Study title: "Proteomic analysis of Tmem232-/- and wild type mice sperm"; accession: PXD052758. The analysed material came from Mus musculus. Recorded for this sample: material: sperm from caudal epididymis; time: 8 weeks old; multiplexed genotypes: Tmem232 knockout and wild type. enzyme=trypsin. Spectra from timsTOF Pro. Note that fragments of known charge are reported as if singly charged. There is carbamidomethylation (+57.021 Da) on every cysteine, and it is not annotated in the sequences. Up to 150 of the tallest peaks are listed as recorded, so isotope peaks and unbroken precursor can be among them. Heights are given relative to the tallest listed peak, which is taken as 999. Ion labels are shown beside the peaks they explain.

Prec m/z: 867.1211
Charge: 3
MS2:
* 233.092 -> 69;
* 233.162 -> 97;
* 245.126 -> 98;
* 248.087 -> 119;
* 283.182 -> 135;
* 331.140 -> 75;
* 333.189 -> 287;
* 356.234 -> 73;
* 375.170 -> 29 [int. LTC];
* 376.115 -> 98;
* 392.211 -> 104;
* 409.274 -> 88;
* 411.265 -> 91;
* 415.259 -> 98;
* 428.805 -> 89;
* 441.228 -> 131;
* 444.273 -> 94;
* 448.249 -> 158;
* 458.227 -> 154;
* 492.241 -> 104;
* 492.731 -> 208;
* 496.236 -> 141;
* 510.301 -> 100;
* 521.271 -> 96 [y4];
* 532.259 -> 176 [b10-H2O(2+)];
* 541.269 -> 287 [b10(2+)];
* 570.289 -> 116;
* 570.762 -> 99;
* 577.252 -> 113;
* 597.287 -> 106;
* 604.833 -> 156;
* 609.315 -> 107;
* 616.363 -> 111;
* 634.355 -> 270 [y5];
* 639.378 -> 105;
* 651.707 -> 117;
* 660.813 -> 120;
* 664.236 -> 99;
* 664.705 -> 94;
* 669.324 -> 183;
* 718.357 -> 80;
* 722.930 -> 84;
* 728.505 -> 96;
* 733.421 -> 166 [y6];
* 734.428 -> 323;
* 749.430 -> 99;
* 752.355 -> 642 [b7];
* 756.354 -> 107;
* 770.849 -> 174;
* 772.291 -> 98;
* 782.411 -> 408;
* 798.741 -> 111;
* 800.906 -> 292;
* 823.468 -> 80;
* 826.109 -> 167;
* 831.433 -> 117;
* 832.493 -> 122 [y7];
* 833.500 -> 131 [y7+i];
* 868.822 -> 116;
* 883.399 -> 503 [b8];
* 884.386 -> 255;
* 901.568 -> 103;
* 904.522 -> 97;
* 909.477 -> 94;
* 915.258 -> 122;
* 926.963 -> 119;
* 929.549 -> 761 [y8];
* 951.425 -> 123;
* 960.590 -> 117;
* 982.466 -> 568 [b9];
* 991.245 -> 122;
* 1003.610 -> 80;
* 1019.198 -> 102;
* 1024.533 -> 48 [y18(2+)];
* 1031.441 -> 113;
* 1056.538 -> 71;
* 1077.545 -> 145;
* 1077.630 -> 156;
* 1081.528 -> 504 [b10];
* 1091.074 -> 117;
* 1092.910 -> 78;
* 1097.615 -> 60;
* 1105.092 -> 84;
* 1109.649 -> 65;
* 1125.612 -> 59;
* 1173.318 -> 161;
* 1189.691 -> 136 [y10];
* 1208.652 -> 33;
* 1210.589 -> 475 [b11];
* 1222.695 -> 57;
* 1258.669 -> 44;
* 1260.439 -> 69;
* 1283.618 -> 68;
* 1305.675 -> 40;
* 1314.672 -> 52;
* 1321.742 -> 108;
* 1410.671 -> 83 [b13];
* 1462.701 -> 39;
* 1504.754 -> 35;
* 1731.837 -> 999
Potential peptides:
* HSVDLAEMVVEAEIFPVVLTCLK	confident, 99%
Molecular formula: C117H191N27O35S2 | Error: -0.9 ppm | Bonds covered: 12 of 22 | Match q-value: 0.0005 | Source protein: Sperm-associated antigen 6 (Spag6, Q9JLI7) | Residues: 239-261 | Species: Mus musculus | Order not shown by the fragments: H1-L5, A6-E7, A12-E13, I14-F15, T20-K23